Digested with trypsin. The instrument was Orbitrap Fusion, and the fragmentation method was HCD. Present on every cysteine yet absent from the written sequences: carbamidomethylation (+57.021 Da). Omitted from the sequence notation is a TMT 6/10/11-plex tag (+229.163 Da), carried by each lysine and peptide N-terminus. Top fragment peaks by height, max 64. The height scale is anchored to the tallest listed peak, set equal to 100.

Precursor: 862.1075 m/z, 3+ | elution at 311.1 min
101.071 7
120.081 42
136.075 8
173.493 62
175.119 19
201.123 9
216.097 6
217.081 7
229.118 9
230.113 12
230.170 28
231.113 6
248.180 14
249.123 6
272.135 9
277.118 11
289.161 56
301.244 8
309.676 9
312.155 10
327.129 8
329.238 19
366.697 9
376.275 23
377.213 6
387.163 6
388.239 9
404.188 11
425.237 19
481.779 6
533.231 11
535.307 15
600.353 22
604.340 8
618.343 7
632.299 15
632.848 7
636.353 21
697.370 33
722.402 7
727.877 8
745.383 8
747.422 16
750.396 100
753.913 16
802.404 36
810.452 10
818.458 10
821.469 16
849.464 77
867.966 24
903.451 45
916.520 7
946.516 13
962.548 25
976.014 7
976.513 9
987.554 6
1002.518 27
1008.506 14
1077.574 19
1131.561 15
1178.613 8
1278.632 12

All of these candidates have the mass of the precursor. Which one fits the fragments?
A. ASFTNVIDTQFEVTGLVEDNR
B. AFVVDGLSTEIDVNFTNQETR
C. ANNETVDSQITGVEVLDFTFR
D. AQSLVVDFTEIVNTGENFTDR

Final answer: A, ASFTNVIDTQFEVTGLVEDNR. Matched b and y ion counts: 19 for A, 2 for B, 1 for C and 1 for D.

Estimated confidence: 0.99
Peak identities:
  101.071 immonium Q
  120.081 immonium F
  175.119 y1
  201.123 VT internal
  216.097 TN internal
  217.081 DT internal
  229.118 ID internal
  230.113 TQ internal
  230.170 intact tag
  231.113 FT-H2O internal
  249.123 FT internal
  272.135 y2-NH3
  277.118 FE internal
  289.161 y2
  387.163 y3-NH3
  388.239 b2
  404.188 y3
  533.231 y4
  535.307 b3
  618.343 b4-H2O
  632.299 y5
  636.353 b4
  722.402 a5
  745.383 y6
  750.396 b5
  802.404 y7
  821.469 a6
  849.464 b6
  903.451 y8
  962.548 b7
  1002.518 y9
  1077.574 b8
  1131.561 y10
  1178.613 b9
  1278.632 y11